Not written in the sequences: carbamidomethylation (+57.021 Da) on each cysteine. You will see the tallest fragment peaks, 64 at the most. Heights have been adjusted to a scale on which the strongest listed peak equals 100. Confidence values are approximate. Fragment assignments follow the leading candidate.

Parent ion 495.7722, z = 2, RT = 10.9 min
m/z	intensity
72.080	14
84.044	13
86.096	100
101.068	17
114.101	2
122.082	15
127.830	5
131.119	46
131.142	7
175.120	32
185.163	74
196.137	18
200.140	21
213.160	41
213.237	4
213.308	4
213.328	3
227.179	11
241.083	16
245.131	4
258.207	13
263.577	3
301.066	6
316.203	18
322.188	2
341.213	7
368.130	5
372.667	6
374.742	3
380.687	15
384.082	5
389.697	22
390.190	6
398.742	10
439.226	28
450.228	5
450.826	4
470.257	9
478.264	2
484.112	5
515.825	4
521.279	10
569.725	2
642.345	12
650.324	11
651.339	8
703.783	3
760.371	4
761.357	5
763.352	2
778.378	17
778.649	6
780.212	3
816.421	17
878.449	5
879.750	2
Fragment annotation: y1 +R at 175.120, y2 +F at 322.188, y4 +QA at 521.279, y5 +E at 650.324, y6 +Q at 778.378, y6^2 at 389.697, y7^2 +V at 439.226, b2 +IV at 213.160, b3 +Q at 341.213, b4 +E at 470.257, b7 +QAF at 816.421, y6-H2O at 760.371, y6-NH3 at 761.357, y6-H2O^2 at 380.687, b6-H2O at 651.339, a2 at 185.163, imm. V at 72.080, imm. E-H2O at 84.044, imm. L/I at 86.096
Proposed peptide: IVQEQAFR (prob. 99%)
Modifications: none
Chemical formula: C44H71N13O13
Error: +0.4 ppm
Share of listed intensity explained: 59%
Bonds covered: 6 of 7
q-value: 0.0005
Neutral mass: 989.530 Da

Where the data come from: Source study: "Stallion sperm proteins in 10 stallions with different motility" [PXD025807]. The sample material stems from Equus caballus. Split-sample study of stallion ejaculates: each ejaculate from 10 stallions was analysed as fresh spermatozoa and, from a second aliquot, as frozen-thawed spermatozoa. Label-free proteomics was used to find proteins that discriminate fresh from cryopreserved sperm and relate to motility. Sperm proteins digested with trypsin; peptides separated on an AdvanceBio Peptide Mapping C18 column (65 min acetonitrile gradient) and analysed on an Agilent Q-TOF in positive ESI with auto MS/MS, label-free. Sample conditions: material: spermatozoa; method: reversed-phase UHPLC, positive ESI, Q-TOF, auto MS/MS, label-free. Proteolytic enzyme: trypsin. Peptide fragmentation: CID.